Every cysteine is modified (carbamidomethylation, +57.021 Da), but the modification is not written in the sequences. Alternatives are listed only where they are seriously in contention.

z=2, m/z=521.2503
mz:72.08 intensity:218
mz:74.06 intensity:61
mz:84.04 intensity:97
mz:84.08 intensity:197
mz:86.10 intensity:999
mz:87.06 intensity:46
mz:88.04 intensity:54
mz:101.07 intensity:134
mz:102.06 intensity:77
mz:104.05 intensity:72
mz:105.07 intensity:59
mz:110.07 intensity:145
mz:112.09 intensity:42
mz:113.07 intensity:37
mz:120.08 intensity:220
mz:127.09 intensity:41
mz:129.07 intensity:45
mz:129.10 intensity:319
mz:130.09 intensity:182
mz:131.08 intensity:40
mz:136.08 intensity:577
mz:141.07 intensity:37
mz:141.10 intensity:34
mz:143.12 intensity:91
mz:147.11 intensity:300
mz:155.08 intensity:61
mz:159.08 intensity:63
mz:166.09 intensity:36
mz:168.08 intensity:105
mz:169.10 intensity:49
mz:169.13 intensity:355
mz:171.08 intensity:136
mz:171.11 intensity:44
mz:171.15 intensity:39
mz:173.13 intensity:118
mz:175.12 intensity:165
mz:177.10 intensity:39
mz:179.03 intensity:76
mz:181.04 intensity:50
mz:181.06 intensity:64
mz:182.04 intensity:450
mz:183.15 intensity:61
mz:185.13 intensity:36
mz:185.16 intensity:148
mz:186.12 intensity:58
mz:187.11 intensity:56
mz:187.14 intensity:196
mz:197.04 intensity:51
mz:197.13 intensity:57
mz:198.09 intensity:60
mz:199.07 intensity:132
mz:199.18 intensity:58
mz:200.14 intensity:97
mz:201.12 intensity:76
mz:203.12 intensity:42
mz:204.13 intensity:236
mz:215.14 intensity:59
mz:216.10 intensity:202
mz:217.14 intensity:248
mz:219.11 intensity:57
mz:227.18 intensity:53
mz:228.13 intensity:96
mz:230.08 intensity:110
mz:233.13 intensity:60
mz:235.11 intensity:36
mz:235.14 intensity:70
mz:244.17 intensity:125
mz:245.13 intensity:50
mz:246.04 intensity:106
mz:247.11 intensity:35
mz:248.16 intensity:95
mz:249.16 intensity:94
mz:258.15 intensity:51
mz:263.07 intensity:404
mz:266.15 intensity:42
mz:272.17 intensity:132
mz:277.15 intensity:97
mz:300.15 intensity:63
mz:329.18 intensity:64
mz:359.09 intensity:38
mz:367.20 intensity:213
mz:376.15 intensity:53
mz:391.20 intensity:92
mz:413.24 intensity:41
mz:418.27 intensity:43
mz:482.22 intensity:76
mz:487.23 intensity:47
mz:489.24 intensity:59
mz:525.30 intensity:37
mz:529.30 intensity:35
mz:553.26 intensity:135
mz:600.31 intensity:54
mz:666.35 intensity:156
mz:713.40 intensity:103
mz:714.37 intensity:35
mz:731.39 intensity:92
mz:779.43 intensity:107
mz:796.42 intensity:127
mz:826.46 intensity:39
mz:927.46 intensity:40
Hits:
1. DM(+15.99)ILADYGK (99%)
Formula: C45H72N10O16S
Monoisotopic mass: 1040.4848 Da
Cleavages seen: 7 of 8
Protein match: Pre-mRNA-splicing factor 8 homolog (prp-8, P34369)
Protein positions: 1978-1986
Organism: Caenorhabditis elegans
Observed mass: 1040.486 Da
Stretches of unproven order: D1-M2
Fragment assignments:
147.11 → y1
204.13 → y2
367.20 → y3
482.22 → y4
553.26 → y5
666.35 → y6
779.43 → y7
263.07 → b2
376.15 → b3
489.24 → b4
129.10 → y1-H2O
130.09 → y1-NH3
186.12 → y2-H2O
187.11 → y2-NH3
199.07 → b2-CH4SO
88.04 → a1
300.15 → internal LAD
413.24 → internal ILAD
84.08 → immonium K-NH3
86.10 → immonium L/I
104.05 → immonium M
136.08 → immonium Y

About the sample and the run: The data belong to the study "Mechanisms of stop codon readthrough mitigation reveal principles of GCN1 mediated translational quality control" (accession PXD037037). The study's record names Caenorhabditis elegans and Homo sapiens. Digestion was done with trypsin. Measured on Q Exactive HF (HCD).